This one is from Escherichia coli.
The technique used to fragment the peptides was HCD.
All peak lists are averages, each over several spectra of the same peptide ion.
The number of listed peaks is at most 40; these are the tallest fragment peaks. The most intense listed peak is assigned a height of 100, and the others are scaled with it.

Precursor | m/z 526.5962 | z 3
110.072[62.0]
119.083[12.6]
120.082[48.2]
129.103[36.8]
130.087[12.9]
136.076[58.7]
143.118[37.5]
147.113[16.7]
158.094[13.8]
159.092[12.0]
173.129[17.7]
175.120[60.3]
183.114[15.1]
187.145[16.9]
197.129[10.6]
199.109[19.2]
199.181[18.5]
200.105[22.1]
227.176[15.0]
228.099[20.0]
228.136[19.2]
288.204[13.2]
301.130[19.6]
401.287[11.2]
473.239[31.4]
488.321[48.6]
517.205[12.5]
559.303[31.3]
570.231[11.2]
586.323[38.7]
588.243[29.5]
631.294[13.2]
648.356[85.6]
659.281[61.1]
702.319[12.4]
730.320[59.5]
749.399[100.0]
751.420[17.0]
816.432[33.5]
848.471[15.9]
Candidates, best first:
#1 HYDTAAAVTC(+57.02)SILR - high
Formula: C67H108N20O22S
Monoisotopic mass: 1576.7668 Da
Bond coverage: 11 of 13
Source protein: 5'/3'-nucleotidase SurE (surE, P0A840)
Location: 130-143
Taxon: Escherichia coli
Order not shown by the fragments: H1-Y2, D3-T4
Annotated peaks: 749.399: y6 | 648.356: y5 | 110.072: immonium H | 659.281: b6 | 175.120: y1 | 730.320: b7 | 136.076: immonium Y | 488.321: y4 | 588.243: b5 | 301.130: b2 | 199.181: internal-IL-CO | 848.471: y7 | 227.176: internal-IL | 158.094: y1-NH3 | 288.204: y2 | 631.294: a6 | 517.205: b4 | 702.319: a7 | 401.287: y3 | 570.231: b5-H2O